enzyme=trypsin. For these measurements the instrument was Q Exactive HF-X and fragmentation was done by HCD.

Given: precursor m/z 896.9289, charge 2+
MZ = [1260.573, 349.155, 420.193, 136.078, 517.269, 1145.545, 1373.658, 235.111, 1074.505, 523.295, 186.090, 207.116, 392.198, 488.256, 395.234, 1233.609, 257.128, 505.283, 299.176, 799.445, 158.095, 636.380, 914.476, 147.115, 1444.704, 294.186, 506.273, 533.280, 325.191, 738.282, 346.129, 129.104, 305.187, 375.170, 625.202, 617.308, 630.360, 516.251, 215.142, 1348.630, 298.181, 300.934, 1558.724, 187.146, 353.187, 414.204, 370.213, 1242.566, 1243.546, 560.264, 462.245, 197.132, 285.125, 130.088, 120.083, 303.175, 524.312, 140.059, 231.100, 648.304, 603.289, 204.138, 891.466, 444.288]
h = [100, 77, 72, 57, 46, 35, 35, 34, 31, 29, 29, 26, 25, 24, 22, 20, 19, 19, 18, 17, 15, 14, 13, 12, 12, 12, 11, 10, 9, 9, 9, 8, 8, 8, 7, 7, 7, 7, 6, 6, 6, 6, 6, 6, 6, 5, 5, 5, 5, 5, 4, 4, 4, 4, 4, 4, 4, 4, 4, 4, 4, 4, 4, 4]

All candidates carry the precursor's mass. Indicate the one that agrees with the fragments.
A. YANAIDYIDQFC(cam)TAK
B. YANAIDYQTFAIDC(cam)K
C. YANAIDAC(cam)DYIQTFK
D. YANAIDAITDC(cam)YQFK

It is C, YANAIDAC(cam)DYIQTFK. Compare the matched b and y ions: 11 for A, 11 for B, 17 for C and 13 for D.

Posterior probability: 99%
Fragment assignments:
1260.573: y10
349.155: b3
420.193: b4
136.078: Y immonium
1145.545: y9
1373.658: y11
235.111: b2
1074.505: y8
523.295: y4
186.090: int(AN)
207.116: a2
392.198: a4
395.234: y3
257.128: int(ANA)
505.283: y4-H2O
299.176: int(NAI)
799.445: y6
158.095: int(AN-CO)
636.380: y5
914.476: y7
147.115: y1
1444.704: y12
294.186: y2
506.273: y4-NH3
533.280: b5
129.104: y1-H2O
516.251: b5-NH3
414.204: int(NAID)
370.213: int(ANAI)
1242.566: y10-H2O
1243.546: y10-NH3
130.088: y1-NH3
120.083: F immonium
648.304: b6
Looks chimeric with: ITTEDPMNNFLPDTGK/2 at m/z 896.94, with y2 204.138, b2 215.142, y3 305.187, y5 517.269, b5 560.264, y8 891.466, y11 1233.609, y12 1348.630